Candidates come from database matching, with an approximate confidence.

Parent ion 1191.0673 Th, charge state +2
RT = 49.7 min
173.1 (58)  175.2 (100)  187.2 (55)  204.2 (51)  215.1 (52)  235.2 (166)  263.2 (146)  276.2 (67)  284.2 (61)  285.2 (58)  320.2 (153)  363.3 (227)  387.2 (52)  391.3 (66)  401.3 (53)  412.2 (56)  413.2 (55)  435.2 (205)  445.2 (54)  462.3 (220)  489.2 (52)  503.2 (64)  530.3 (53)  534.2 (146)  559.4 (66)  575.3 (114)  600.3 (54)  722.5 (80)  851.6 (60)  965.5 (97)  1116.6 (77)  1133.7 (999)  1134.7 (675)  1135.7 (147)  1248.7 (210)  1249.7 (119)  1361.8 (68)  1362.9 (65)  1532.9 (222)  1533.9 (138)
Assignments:
y_1 +R 175.2
y_2 +T 276.2
y_3 +S 363.3
y_4 +V 462.3
y_5 +I 575.3
y_6 +F 722.5
y_7 +E 851.6
y_8 +N 965.5
y_10 +PA 1133.7
y_11 +D 1248.7
y_12 +L 1361.8
y_14 +GN 1532.9
b_2 +DF 263.2
b_3 +G 320.2
b_4 +D 435.2
b_5 +V 534.2
y_4-17 445.2
a_2 235.2
y_10 iso1 1134.7
y_11 iso1 1249.7
y_12 iso1 1362.9
y_14 iso1 1533.9
Sequences that fit:
1) DFGDVDSLGNLDPANEFIVSTR [high, 99%]
PTMs: none; Mass error: +0.7 ppm; Neutral mass: 2380.120 Da; Residues whose order the peaks leave open: D1-F2, D6-L8, G9-N10, P13-A14

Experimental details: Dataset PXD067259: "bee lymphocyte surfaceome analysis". This sample is of Apis mellifera origin. Sample conditions: material: hemocytes; extract: cell-surface tryptic shaving peptides. Enzyme used for proteolysis: trypsin. The mass spectrometer used was Orbitrap Exploris 240, with HCD as the fragmentation method. Fragment tolerance: 0.5 m/z.